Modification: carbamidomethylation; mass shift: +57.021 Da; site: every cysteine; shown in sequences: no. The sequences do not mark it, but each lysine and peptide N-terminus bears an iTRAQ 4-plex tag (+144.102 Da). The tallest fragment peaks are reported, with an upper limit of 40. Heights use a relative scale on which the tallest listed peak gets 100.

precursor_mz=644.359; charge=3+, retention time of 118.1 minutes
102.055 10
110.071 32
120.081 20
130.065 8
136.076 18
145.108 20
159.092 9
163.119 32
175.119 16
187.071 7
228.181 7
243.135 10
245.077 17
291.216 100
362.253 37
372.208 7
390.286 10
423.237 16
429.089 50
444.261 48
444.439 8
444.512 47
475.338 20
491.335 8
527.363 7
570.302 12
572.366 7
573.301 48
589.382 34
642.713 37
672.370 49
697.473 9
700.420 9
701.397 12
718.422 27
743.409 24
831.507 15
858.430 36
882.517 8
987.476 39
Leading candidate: AEVEVADELLENLAK
Match confidence: 0.99
PTMs: only the fixed ones; Molecular formula: C79[13C]6H143N19[15N]2O29; Explained intensity: 57%; Protein: Golgi to ER traffic protein 4 homolog (GET4, Q7L5D6); Neutral mass: 1930.055 Da
Assigned peaks: [(102.055, "imm(E)"), (187.071, "internal AD"), (243.135, "internal EL"), (245.077, "internal DE"), (291.216, "y1"), (362.253, "y2"), (444.261, "b3"), (475.338, "y3"), (573.301, "b4"), (589.382, "y4"), (672.370, "b5"), (701.397, "y5-17"), (718.422, "y5"), (743.409, "b6"), (831.507, "y6"), (858.430, "b7"), (987.476, "b8")]

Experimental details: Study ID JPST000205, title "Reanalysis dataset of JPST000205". The origin of the sample is Homo sapiens. Conditions of this sample: strain: HCT116; material: cells; health: colorectal cancer; itraq mix: metastatic clone (116, 117) vs non-metastatic parent clone (114, 115). The protease here was trypsin. The mass spectrometer was LTQ Orbitrap Velos.